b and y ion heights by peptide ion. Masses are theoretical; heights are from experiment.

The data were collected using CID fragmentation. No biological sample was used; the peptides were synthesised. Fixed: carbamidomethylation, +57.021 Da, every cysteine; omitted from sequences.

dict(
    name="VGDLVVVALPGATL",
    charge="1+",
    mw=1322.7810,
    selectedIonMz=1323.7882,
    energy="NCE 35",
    ms2={458.261: (6, "y5"), 484.277: (2, "b5"), 571.345: (9, "y6"), 583.345: (3, "b6"), 642.382: (4, "y7"), 682.413: (6, "b7"), 741.451: (2, "y8"), 753.451: (26, "b8"), 840.519: (4, "y9"), 866.535: (100, "b9"), 963.587: (3, "b10"), 1020.609: (4, "b11"), 1052.671: (1, "y11"), 1091.646: (31, "b12"), 1192.694: (68, "b13"), 1224.720: (1, "y13")}
)

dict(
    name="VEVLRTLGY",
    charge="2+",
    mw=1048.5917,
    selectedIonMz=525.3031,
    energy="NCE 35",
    ms2={182.081: (14, "y1"), 229.118: (51, "b2"), 239.103: (32, "y2"), 299.190: (1, "b5++"), 328.187: (18, "b3"), 349.713: (1, "b6++"), 352.187: (3, "y3"), 406.255: (3, "b7++"), 411.248: (17, "y7++"), 434.766: (7, "b8++"), 441.271: (8, "b4"), 453.234: (8, "y4"), 475.769: (2, "y8++"), 597.372: (12, "b5"), 609.336: (26, "y5"), 698.420: (7, "b6"), 722.420: (41, "y6"), 811.504: (65, "b7"), 821.488: (100, "y7"), 868.525: (25, "b8"), 950.531: (4, "y8")}
)

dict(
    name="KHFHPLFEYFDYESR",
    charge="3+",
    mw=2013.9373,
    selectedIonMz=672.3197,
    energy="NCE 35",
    ms2={196.100: (1, "y3++"), 207.118: (1, "b3++"), 262.151: (12, "y2"), 266.161: (2, "b2"), 275.648: (1, "b4++"), 277.632: (1, "y4++"), 324.174: (1, "b5++"), 335.146: (1, "y5++"), 380.716: (15, "b6++"), 391.194: (6, "y3"), 408.680: (4, "y6++"), 413.230: (4, "b3"), 454.250: (15, "b7++"), 490.211: (5, "y7++"), 518.772: (27, "b8++"), 550.288: (21, "b4"), 554.257: (34, "y4"), 600.303: (51, "b9++"), 628.267: (10, "y9++"), 647.341: (3, "b5"), 669.284: (1, "y5"), 673.838: (1, "b10++"), 731.351: (20, "b11++"), 733.335: (44, "y11++"), 760.425: (10, "b6"), 801.865: (6, "y12++"), 812.883: (11, "b12++"), 816.352: (42, "y6"), 875.399: (12, "y13++"), 877.404: (19, "b13++"), 907.494: (4, "b7"), 920.920: (5, "b14++"), 943.928: (100, "y14++"), 979.416: (22, "y7"), 1036.536: (6, "b8"), 1108.458: (11, "y8"), 1199.600: (2, "b9"), 1255.527: (15, "y9"), 1368.611: (1, "y10"), 1461.695: (1, "b11"), 1465.663: (3, "y11"), 1602.722: (1, "y12")}
)

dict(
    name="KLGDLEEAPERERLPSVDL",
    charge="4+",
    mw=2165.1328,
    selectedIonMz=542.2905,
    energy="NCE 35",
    ms2={242.186: (3, "b2"), 247.129: (35, "y2"), 264.163: (1, "b5++"), 299.208: (3, "b3"), 328.684: (31, "b6++"), 346.197: (2, "y3"), 393.206: (20, "b7++"), 400.237: (1, "y7++"), 405.223: (2, "y10+++"), 413.551: (2, "b11+++"), 414.235: (11, "b4"), 428.724: (52, "b8++"), 433.229: (1, "y4"), 437.574: (16, "y11+++"), 461.253: (9, "y12+++"), 464.759: (2, "y8++"), 477.251: (15, "b9++"), 504.267: (11, "y13+++"), 508.599: (5, "b13+++"), 527.319: (34, "b5"), 530.282: (13, "y5"), 546.293: (1, "b14+++"), 547.281: (1, "y14+++"), 578.644: (3, "b15+++"), 607.330: (1, "y10++"), 607.655: (26, "b16+++"), 643.366: (3, "y6"), 655.857: (83, "y11++"), 656.361: (100, "b6"), 684.344: (3, "b12++"), 691.375: (43, "y12++"), 755.897: (89, "y13++"), 762.394: (1, "b13++"), 785.404: (15, "b7"), 799.467: (1, "y7"), 820.418: (6, "y14++"), 856.441: (6, "b8"), 867.463: (1, "b15++"), 910.979: (1, "b16++"), 928.510: (1, "y8"), 934.473: (1, "y16++"), 962.984: (1, "y17++"), 1019.526: (1, "y18++"), 1082.536: (1, "b10")}
)

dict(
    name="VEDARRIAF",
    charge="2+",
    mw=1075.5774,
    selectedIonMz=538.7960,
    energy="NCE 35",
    ms2={166.086: (2, "y1"), 229.118: (2, "b2"), 237.123: (2, "y2"), 286.145: (1, "b5++"), 331.708: (1, "y5++"), 344.145: (1, "b3"), 350.207: (2, "y3"), 364.196: (8, "b6++"), 367.227: (100, "y6++"), 415.182: (1, "b4"), 420.738: (4, "b7++"), 424.741: (41, "y7++"), 456.257: (12, "b8++"), 489.262: (2, "y8++"), 506.309: (3, "y4"), 571.283: (1, "b5"), 662.410: (1, "y5"), 727.385: (1, "b6"), 733.447: (1, "y6"), 840.469: (1, "b7"), 848.474: (1, "y7"), 911.506: (1, "b8"), 977.516: (1, "y8")}
)

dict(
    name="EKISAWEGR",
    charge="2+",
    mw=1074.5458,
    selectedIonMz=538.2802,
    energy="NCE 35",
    ms2={175.119: (1, "y1"), 232.140: (3, "y2"), 258.145: (1, "b2"), 274.135: (1, "y4++"), 309.653: (1, "y5++"), 353.169: (3, "y6++"), 358.192: (1, "b6++"), 361.183: (2, "y3"), 371.229: (6, "b3"), 409.711: (1, "y7++"), 458.261: (1, "b4"), 473.759: (5, "y8++"), 529.298: (100, "b5"), 547.262: (6, "y4"), 618.299: (3, "y5"), 705.331: (16, "y6"), 715.377: (1, "b6"), 818.416: (15, "y7"), 844.420: (1, "b7"), 901.441: (1, "b8"), 946.510: (1, "y8")}
)

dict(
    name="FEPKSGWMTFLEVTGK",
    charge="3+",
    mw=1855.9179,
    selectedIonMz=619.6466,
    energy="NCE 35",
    ms2={204.134: (2, "y2"), 267.150: (1, "y5++"), 277.118: (21, "b2"), 295.153: (1, "b5++"), 305.182: (3, "y3"), 323.663: (1, "b6++"), 374.171: (1, "b3"), 397.226: (4, "y7++"), 404.250: (4, "y4"), 416.703: (2, "b7++"), 447.750: (7, "y8++"), 482.223: (9, "b8++"), 502.266: (2, "b4"), 513.270: (5, "y9++"), 532.747: (7, "b9++"), 533.293: (14, "y5"), 589.298: (7, "b5"), 606.281: (13, "b10++"), 606.310: (13, "y10++"), 646.320: (19, "b6"), 646.377: (19, "y6"), 662.823: (8, "b11++"), 678.337: (2, "y12++"), 727.345: (8, "b12++"), 742.384: (2, "y13++"), 776.879: (6, "b13++"), 790.911: (100, "y14++"), 793.445: (15, "y7"), 827.403: (11, "b14++"), 832.399: (4, "b7"), 855.432: (2, "y15++"), 855.913: (4, "b15++"), 894.493: (9, "y8"), 963.439: (6, "b8"), 1025.534: (2, "y9"), 1064.487: (3, "b9"), 1211.555: (1, "b10"), 1211.613: (1, "y10"), 1355.666: (1, "y12")}
)

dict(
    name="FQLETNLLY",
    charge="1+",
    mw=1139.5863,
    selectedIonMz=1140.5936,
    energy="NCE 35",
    ms2={389.218: (2, "b3"), 408.249: (1, "y3"), 518.261: (3, "b4"), 522.292: (1, "y4"), 619.309: (4, "b5"), 623.340: (2, "y5"), 733.352: (9, "b6"), 752.383: (1, "y6"), 846.436: (55, "b7"), 865.467: (6, "y7"), 959.520: (100, "b8"), 993.525: (2, "y8")}
)

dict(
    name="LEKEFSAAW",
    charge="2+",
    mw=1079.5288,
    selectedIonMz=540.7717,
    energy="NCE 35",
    ms2={205.097: (40, "y1"), 243.134: (15, "b2"), 276.134: (22, "y2"), 324.174: (1, "b5++"), 347.171: (3, "y3"), 367.690: (1, "b6++"), 371.229: (3, "b3"), 403.208: (1, "b7++"), 419.708: (1, "y7++"), 434.203: (13, "y4"), 438.727: (7, "b8++"), 484.230: (1, "y8++"), 500.271: (7, "b4"), 581.272: (5, "y5"), 647.340: (21, "b5"), 710.314: (5, "y6"), 734.372: (9, "b6"), 805.409: (25, "b7"), 838.409: (51, "y7"), 876.446: (100, "b8"), 967.452: (4, "y8")}
)

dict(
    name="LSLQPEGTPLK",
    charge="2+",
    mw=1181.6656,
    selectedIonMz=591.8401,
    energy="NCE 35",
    ms2={201.123: (3, "b2"), 258.163: (1, "y5++"), 260.197: (1, "y2"), 314.207: (3, "b3"), 357.250: (11, "y3"), 371.211: (3, "y7++"), 435.240: (3, "y8++"), 442.266: (28, "b4"), 458.297: (2, "y4"), 491.782: (9, "y9++"), 515.319: (4, "y5"), 535.298: (3, "y10++"), 539.319: (1, "b5"), 644.361: (1, "y6"), 668.361: (2, "b6"), 725.383: (1, "b7"), 741.414: (100, "y7"), 826.430: (5, "b8"), 869.473: (7, "y8"), 923.483: (1, "b9"), 982.557: (3, "y9"), 1036.567: (3, "b10"), 1069.589: (1, "y10")}
)

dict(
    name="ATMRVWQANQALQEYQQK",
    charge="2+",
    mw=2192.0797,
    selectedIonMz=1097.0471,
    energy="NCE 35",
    ms2={403.230: (14, "y3"), 460.234: (22, "b4"), 559.302: (6, "b5"), 566.293: (27, "y4"), 568.291: (3, "y9++"), 593.793: (2, "b10++"), 625.312: (2, "y10++"), 629.311: (11, "b11++"), 660.831: (5, "y11++"), 695.336: (19, "y5"), 745.381: (49, "b6"), 749.883: (8, "b13++"), 814.404: (14, "b14++"), 823.394: (24, "y6"), 867.434: (5, "y14++"), 873.440: (54, "b7"), 895.936: (9, "b15++"), 936.479: (29, "y7"), 944.477: (36, "b8"), 945.484: (17, "y15++"), 959.965: (11, "b16++"), 1007.516: (50, "y8"), 1011.005: (32, "y16++"), 1023.994: (45, "b17++"), 1058.520: (55, "b9"), 1061.529: (35, "y17++"), 1135.574: (24, "y9"), 1186.579: (47, "b10"), 1249.617: (18, "y10"), 1257.616: (52, "b11"), 1320.654: (26, "y11"), 1370.700: (100, "b12"), 1498.758: (66, "b13"), 1627.801: (97, "b14"), 1634.792: (19, "y13"), 1733.861: (7, "y14"), 1790.864: (34, "b15"), 1889.962: (2, "y15"), 1918.923: (42, "b16")}
)

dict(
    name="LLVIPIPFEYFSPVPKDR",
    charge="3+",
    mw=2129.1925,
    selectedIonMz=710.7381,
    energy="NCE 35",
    ms2={209.624: (1, "y3++"), 227.175: (15, "b2"), 258.150: (1, "y4++"), 290.146: (1, "y2"), 307.685: (1, "y5++"), 326.244: (28, "b3"), 356.211: (1, "y6++"), 418.241: (1, "y3"), 439.328: (16, "b4"), 473.261: (1, "y8++"), 515.294: (1, "y4"), 536.381: (1, "b5"), 554.793: (1, "y9++"), 614.362: (1, "y5"), 649.465: (1, "b6"), 711.415: (1, "y6"), 741.375: (6, "y12++"), 746.517: (1, "b7"), 797.917: (3, "y13++"), 798.447: (3, "y7"), 846.443: (100, "y14++"), 893.586: (1, "b8"), 902.985: (34, "y15++"), 921.034: (1, "b16++"), 945.515: (1, "y8"), 952.519: (54, "y16++"), 978.548: (1, "b17++"), 1009.062: (2, "y17++"), 1022.628: (3, "b9"), 1108.579: (1, "y9"), 1185.692: (1, "b10"), 1237.621: (1, "y10"), 1332.760: (1, "b11"), 1384.690: (1, "y11"), 1419.792: (1, "b12"), 1481.742: (1, "y12"), 1594.826: (1, "y13"), 1615.913: (1, "b14")}
)

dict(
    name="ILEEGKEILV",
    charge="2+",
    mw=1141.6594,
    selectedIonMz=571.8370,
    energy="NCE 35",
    ms2={227.175: (15, "b2"), 231.170: (13, "y2"), 301.200: (1, "y5++"), 344.254: (1, "y3"), 356.218: (11, "b3"), 394.232: (1, "y7++"), 400.213: (1, "b7++"), 456.755: (27, "b8++"), 458.753: (6, "y8++"), 473.297: (1, "y4"), 485.261: (11, "b4"), 513.297: (100, "b9++"), 515.295: (4, "y9++"), 542.282: (4, "b5"), 601.392: (1, "y5"), 658.413: (11, "y6"), 670.377: (8, "b6"), 787.456: (12, "y7"), 799.420: (10, "b7"), 912.504: (66, "b8"), 916.499: (39, "y8"), 1025.588: (29, "b9"), 1029.583: (2, "y9")}
)

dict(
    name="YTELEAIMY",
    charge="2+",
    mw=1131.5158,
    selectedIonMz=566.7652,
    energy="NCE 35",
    ms2={182.081: (40, "y1"), 265.118: (1, "b2"), 313.122: (64, "y2"), 394.161: (3, "b3"), 426.206: (40, "y3"), 497.243: (59, "y4"), 507.245: (19, "b4"), 626.285: (9, "y5"), 636.288: (76, "b5"), 707.325: (55, "b6"), 739.370: (4, "y6"), 820.409: (89, "b7"), 951.449: (100, "b8"), 969.460: (3, "y8")}
)